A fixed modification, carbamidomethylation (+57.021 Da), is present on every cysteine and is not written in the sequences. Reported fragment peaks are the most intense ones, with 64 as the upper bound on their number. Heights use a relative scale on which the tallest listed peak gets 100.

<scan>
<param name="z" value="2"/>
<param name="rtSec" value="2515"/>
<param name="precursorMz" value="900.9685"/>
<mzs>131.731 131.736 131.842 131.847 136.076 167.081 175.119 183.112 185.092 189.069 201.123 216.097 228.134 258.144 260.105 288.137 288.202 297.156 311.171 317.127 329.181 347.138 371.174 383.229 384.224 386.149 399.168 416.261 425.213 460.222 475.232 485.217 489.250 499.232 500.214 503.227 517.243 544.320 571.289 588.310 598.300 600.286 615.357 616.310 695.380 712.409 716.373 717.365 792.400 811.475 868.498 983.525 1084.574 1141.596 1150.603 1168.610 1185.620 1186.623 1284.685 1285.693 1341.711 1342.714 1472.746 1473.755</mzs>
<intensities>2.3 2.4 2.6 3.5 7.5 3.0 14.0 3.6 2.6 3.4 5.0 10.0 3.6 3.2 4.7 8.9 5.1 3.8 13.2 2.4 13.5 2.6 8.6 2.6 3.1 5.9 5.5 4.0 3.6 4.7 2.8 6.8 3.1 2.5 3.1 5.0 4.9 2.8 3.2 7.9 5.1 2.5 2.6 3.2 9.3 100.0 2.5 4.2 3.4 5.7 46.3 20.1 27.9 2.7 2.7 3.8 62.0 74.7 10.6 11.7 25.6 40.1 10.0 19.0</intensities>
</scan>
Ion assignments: 175.119 [y(1) +R], 288.202 [y(2) +L], 416.261 [y(3) +Q], 544.320 [y(4) +Q], 615.357 [y(5) +A], 712.409 [y(6) +P], 811.475 [y(7) +V], 868.498 [y(8) +G], 983.525 [y(9) +D], 1084.574 [y(10) +T], 1185.620 [y(11) +T], 1284.685 [y(12) +V], 1341.711 [y(13) +G], 1472.746 [y(14) +M], 201.123 [b(2) +LS], 329.181 [b(3) +Q], 460.222 [b(4) +M], 517.243 [b(5) +G], 616.310 [b(6) +V], 717.365 [b(7) +T], 695.380 [y(6)-NH3], 792.400 [y(15)-NH3^2+], 183.112 [b(2)-H2O], 311.171 [b(3)-H2O], 499.232 [b(5)-H2O], 500.214 [b(5)-NH3], 598.300 [b(6)-H2O], 489.250 [a(5)], 189.069 [internal-MG], 216.097 [internal-SQ], 258.144 [internal-GVT], 260.105 [internal-QM], 288.137 [internal-MGV], 297.156 [internal-PAQ], 317.127 [internal-QMG], 347.138 [internal-SQM], 425.213 [internal-PAQQ], 1186.623 [y(11) isotope], 1285.693 [y(12) isotope], 1342.714 [y(13) isotope]
Candidates, best first:
1) LSQMGVTTDGVPAQQLR: 99%
Modifications: none | Monoisotopic mass: 1799.9200 Da | Explained intensity: 84% | Bonds covered: 15 of 16 | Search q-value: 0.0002 | Species: Mus musculus | Measured neutral mass: 1799.922 Da | Order not shown by the fragments: L1-S2

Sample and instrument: Species: Mus musculus. Sample conditions: genotype: PSD95-GFP knock-in, Cre in vGAT inhibitory neurons; neuron type: inhibitory; extract: GFP nanobody pull-down of PSD95 complexes. Proteolysis was carried out with trypsin. Spectra were acquired by HCD fragmentation; the instrument was LTQ.